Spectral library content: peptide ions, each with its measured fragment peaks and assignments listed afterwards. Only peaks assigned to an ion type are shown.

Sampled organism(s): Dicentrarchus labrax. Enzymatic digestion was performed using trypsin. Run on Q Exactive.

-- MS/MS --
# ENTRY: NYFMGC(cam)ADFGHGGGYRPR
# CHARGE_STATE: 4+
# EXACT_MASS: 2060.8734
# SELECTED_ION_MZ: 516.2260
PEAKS
250.118 / 100 (a2)
552.277 / 75 (y10(2+))
753.835 / 67 (y14(2+))
645.308 / 36 (y12(2+))
478.743 / 27 (y9(2+))
609.791 / 25 (y11(2+))
425.181 / 21 (b3)
272.171 / 18 (y2)
278.113 / 16 (b2)
819.857 / 15 (y15(2+) iso1)
725.325 / 15 (y13(2+))
762.398 / 14 (y7)
218.059 / 13 (int. GC(cam))
819.355 / 13 (y15(2+))
283.144 / 12 (int. YF-CO)
745.373 / 12 (y7-NH3)
450.232 / 12 (y8(2+))
260.102 / 11 (b2-H2O)
745.324 / 10 (y14-NH3(2+))
175.119 / 9 (y1)
349.099 / 8 (int. MGC(cam))
381.703 / 8 (y7(2+))
195.088 / 7 (int. GH)
261.086 / 6 (b2-NH3)
744.830 / 6 (y14-H2O(2+))
347.101 / 6 (int. C(cam)AD)
190.064 / 5 (int. GC(cam)-CO)
543.766 / 5 (y10-NH3(2+))
205.097 / 5 (int. FG)
637.296 / 5 (y12-NH3(2+) iso1)
167.093 / 5 (int. GH-CO)
311.138 / 5 (int. YF)
939.454 / 4 (y9-NH3)
636.800 / 4 (y12-NH3(2+))
ID confidence: 0.99

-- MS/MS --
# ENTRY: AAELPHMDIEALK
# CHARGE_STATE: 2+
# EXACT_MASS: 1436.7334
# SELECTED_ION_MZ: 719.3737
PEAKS
1053.539 / 100 (y9)
143.081 / 99 (b2)
272.124 / 98 (b3)
147.113 / 63 (y1)
527.273 / 60 (y9(2+))
129.102 / 48 (y1-H2O)
235.119 / 42 (int. PH)
102.055 / 41 (immonium E)
115.087 / 37 (a2)
130.086 / 36 (y1-NH3)
110.072 / 31 (immonium H)
819.427 / 31 (y7)
478.746 / 26 (y8(2+))
956.486 / 23 (y8)
573.361 / 22 (y5)
723.310 / 18 (int. PHMDIE)
481.185 / 16 (int. PHMD)
244.129 / 16 (a3)
688.383 / 15 (y6)
331.233 / 14 (y3)
865.384 / 13 (b8)
1178.550 / 13 (b11)
201.087 / 12 (int. AE)
104.053 / 10 (immonium M)
ID confidence: 0.99

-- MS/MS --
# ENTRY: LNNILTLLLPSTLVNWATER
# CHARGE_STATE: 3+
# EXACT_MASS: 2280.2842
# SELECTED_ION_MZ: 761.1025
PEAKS
1273.655 / 100 (y11)
875.436 / 75 (y7)
776.369 / 73 (y6)
342.177 / 32 (b3)
228.134 / 31 (b2)
268.129 / 31 (int. PST-H2O)
476.247 / 26 (y4)
1089.570 / 26 (y9)
1176.603 / 25 (y10)
765.456 / 23 (b7-NH3)
310.212 / 22 (int. ILT-H2O)
662.325 / 22 (y5)
988.524 / 18 (y8)
405.209 / 16 (y3)
782.476 / 16 (b7)
651.382 / 16 (b6-H2O)
175.119 / 15 (y1)
764.467 / 15 (b7-H2O)
652.368 / 15 (b6-NH3)
328.223 / 15 (int. ILT)
895.559 / 15 (b8)
878.539 / 14 (b8-NH3)
286.139 / 13 (int. PST)
215.139 / 13 (int. LT)
455.261 / 13 (b4)
1255.644 / 12 (y11-H2O)
167.082 / 12 (int. PS-H2O)
669.392 / 12 (b6)
1256.633 / 11 (y11-NH3)
185.092 / 11 (int. PS)
399.224 / 11 (int. LPST)
441.307 / 11 (int. ILTL)
637.330 / 10 (y11(2+))
200.139 / 10 (a2)
877.553 / 10 (b8-H2O)
199.181 / 9 (int. IL-CO)
229.093 / 9 (int. NN)
187.144 / 9 (int. LT-CO)
438.234 / 8 (b4-NH3)
227.175 / 8 (int. IL)
991.623 / 8 (b9-NH3)
568.344 / 8 (b5)
551.320 / 7 (b5-NH3)
759.342 / 7 (y6-NH3)
1008.644 / 7 (b9)
498.291 / 6 (int. PSTLV)
159.092 / 6 (immonium W)
ID confidence: 0.99

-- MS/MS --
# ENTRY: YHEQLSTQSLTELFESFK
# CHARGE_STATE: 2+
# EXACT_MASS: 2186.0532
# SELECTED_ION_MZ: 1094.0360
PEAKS
301.129 / 100 (b2)
430.171 / 93 (b3)
1516.753 / 77 (y13)
558.229 / 43 (b4)
1429.727 / 37 (y12)
1629.841 / 34 (y14)
1000.504 / 29 (y8)
657.324 / 29 (y5)
267.109 / 26 (int. HE)
1328.672 / 24 (y11)
839.413 / 23 (b14(2+))
381.213 / 22 (y3)
1417.652 / 21 (b12)
ID confidence: 0.99

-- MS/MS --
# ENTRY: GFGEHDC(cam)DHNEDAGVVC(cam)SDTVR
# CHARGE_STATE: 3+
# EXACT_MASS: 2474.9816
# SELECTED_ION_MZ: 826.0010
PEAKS
836.393 / 100 (y7)
737.323 / 86 (y6)
992.482 / 57 (y9)
1063.520 / 40 (y10)
375.235 / 38 (y3)
1178.547 / 31 (y11)
177.102 / 28 (a2)
771.774 / 26 (b14(2+) iso1)
577.294 / 22 (y5)
771.269 / 22 (b14(2+))
935.458 / 18 (y8)
1055.366 / 17 (b9)
1421.621 / 17 (y13)
175.119 / 14 (y1)
643.244 / 14 (b6)
707.745 / 14 (b12(2+) iso1)
585.209 / 13 (b10(2+))
918.303 / 12 (b8)
763.257 / 12 (b14-NH3(2+) iso1)
1289.583 / 12 (y12-H2O)
762.760 / 11 (b14-NH3(2+))
528.223 / 11 (b5)
1307.588 / 10 (y12)
707.241 / 10 (b12(2+))
649.729 / 10 (b11(2+))
ID confidence: 0.99

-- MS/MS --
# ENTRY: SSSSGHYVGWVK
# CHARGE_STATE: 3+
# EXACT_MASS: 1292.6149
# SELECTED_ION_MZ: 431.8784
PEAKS
147.113 / 100 (y1)
147.076 / 92 (a2)
136.076 / 75 (immonium Y)
130.086 / 73 (y1-NH3)
129.102 / 71 (y1-H2O)
110.072 / 64 (immonium H)
175.072 / 53 (b2)
489.279 / 30 (y4)
246.181 / 28 (y2)
444.740 / 26 (y7(2+))
588.348 / 26 (y5)
751.409 / 25 (y6)
560.281 / 24 (y10(2+))
159.092 / 18 (immonium W)
157.061 / 15 (b2-H2O)
603.797 / 12 (y11(2+))
358.149 / 11 (int. GHY)
244.093 / 10 (b3-H2O)
ID confidence: 0.99